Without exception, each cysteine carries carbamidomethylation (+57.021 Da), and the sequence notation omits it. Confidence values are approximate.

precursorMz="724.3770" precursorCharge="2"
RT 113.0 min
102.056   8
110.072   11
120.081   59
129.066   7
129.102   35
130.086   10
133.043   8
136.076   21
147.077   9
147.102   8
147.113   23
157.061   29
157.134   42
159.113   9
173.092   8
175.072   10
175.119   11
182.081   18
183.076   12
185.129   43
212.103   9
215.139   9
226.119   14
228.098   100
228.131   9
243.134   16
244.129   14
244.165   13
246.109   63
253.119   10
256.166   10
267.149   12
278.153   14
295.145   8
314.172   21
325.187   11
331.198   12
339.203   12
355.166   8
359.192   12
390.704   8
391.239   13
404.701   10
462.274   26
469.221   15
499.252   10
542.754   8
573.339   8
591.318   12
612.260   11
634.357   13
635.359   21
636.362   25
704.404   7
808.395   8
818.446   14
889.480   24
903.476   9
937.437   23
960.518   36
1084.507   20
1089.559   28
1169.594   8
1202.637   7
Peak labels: y1 147.113, y2 278.153, y3 391.239, y4 462.274, y5 591.318, y6 704.404, y7 818.446, y8 889.480, y9 960.518, y10 1089.559, y11 1202.637, b2 175.072, b3 246.109, b4 359.192, y1-H2O 129.102, y1-NH3 130.086, b2-H2O 157.061, b3-H2O 228.098, a2 147.077, a4 331.198, internal-ALE 314.172, imm E 102.056
Top hit: SSALEAANLEALMK
Probability correct: 0.99
Modified residues: none
Cleavages seen: 12 of 13
Order not fixed by the main ion series: none

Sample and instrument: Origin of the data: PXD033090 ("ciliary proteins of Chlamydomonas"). Species of origin: Chlamydomonas reinhardtii. The sample: strain: 21gr (CC-1690, mt+); genotype: wild type; material: cilia. The protease used was trypsin. These are HCD spectra acquired on Q Exactive HF.